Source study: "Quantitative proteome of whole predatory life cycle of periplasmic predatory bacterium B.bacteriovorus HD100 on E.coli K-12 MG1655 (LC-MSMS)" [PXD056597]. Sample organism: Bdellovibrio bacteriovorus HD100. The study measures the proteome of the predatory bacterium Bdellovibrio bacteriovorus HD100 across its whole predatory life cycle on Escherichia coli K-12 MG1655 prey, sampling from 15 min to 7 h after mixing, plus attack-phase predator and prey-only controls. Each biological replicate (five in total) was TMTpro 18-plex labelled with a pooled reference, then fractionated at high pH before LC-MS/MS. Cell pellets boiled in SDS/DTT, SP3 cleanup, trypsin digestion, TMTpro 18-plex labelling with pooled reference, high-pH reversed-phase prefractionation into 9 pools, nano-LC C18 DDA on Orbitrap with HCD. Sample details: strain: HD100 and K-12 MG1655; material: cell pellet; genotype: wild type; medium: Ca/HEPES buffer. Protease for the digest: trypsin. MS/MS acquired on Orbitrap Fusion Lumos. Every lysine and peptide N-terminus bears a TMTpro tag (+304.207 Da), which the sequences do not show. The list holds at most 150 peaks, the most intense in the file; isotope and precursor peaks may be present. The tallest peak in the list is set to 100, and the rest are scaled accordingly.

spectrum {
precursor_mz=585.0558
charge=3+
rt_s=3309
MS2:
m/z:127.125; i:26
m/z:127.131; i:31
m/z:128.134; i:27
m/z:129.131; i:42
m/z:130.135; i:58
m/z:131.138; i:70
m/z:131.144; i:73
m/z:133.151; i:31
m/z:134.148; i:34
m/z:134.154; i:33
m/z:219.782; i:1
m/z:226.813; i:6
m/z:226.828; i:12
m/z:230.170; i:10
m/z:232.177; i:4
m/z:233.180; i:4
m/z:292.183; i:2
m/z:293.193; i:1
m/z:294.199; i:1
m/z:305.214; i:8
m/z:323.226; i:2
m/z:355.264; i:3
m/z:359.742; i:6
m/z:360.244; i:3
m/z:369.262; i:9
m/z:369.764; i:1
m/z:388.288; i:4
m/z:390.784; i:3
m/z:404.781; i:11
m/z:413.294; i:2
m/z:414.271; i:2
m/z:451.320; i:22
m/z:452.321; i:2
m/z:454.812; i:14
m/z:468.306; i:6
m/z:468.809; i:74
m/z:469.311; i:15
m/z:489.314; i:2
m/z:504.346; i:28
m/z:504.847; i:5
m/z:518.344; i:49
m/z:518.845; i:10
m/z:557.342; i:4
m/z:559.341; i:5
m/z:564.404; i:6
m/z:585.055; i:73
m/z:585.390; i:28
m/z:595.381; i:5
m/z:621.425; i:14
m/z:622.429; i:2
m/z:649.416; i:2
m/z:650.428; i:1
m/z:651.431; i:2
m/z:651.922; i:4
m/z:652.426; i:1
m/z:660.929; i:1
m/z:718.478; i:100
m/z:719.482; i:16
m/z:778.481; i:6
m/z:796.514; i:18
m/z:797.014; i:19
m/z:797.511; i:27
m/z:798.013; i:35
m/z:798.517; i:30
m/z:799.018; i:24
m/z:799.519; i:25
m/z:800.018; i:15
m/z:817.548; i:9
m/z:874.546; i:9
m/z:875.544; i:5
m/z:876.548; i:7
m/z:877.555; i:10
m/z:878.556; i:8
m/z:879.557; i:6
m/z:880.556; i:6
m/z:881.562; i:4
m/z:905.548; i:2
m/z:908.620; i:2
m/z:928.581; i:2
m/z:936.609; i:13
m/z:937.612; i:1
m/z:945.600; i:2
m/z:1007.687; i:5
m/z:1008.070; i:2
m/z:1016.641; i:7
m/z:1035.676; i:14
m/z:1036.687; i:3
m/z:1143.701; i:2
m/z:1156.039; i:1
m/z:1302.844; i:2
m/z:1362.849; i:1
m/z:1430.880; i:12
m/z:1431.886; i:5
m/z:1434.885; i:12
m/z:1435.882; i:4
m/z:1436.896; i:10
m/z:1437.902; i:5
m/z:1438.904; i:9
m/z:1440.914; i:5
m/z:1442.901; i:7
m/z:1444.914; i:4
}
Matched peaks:
451.320 y1 +K
564.404 y2 +L
621.425 y3 +G
718.478 y4 +P
359.742 y4(2+)
817.548 y5 +V
945.600 y6 +Q
1016.641 y7 +A
369.262 b1(2+) +K
404.781 b2(2+) +A
936.609 b3 +Q
468.809 b3(2+)
1035.676 b4 +V
518.344 b4(2+)
595.381 b6(2+) +PG
1302.844 b7 +L
651.922 b7(2+)
928.581 y6-NH3
908.620 a3
1007.687 a4
585.055 parent(3+)
305.214 intact tag
127.125 reporter
127.131 reporter
128.134 reporter
129.131 reporter
130.135 reporter
131.138 reporter
131.144 reporter
133.151 reporter
134.148 reporter
134.154 reporter
360.244 y4(2+) M+1
369.764 b1(2+) M+1
452.321 y1 M+1
469.311 b3(2+) M+1
518.845 b4(2+) M+1
585.390 parent(3+) M+1
622.429 y3 M+1
652.426 b7(2+) M+1
719.482 y4 M+1
937.612 b3 M+1
1036.687 b4 M+1
Best hit: KAQVPGLK (0.99)
Chemical formula: C62[13C]21H144N14[15N]6O19; Monoisotopic mass: 1752.1443 Da; Precursor mass error: +0.7 ppm; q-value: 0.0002